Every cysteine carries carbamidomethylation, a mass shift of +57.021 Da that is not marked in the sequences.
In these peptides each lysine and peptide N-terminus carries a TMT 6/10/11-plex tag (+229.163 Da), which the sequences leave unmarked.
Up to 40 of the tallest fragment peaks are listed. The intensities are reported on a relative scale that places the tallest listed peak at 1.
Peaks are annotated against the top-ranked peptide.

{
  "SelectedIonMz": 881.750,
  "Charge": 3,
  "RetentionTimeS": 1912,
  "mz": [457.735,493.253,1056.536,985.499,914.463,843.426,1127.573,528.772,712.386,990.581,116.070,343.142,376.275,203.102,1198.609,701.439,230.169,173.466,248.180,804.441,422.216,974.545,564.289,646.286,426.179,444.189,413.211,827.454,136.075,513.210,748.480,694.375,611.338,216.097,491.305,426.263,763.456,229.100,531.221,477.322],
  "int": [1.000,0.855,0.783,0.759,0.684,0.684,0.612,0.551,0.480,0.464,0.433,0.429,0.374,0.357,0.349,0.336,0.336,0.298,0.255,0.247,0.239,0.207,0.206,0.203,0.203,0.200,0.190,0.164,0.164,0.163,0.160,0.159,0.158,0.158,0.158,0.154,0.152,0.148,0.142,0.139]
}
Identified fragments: 116.070 = y1 +P, 203.102 = y2 +S, 646.286 = y6, 611.338 = b3 +YFA, 712.386 = b4 +T, 843.426 = b5 +M, 914.463 = b6 +A, 985.499 = b7 +A, 1056.536 = b8 +A, 1127.573 = b9 +A, 1198.609 = b10 +A, 531.221 = y5-H2O, 694.375 = b4-H2O, 216.097 = int NT, 229.100 = int PM, 343.142 = int PMN, 444.189 = int PMNT, 136.075 = imm(Y), 230.169 = whole tag
Candidate sequences:
1. YFATMAAAAATGQNVGGGEPMNTSP (high, 90%)
Theoretical neutral mass: 2642.2308 Da; Intensity explained: 53%; Bond coverage: 11 of 24; Protein's organism: Chaetomium thermophilum; Precursor neutral mass: 2642.228 Da

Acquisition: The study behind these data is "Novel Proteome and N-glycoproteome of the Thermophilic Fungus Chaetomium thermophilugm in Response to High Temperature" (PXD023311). The sample is from Thermochaetoides thermophila. Recorded for this sample: strain: CGMCC 3.17990; material: mycelium; medium: CCM medium; time: 3 days growth; temperature: 30, 50 and 55 °C mixed in one TMT set; fraction: 13. Protease used: trypsin. Fragment spectra were generated by HCD and measured on Q Exactive Plus.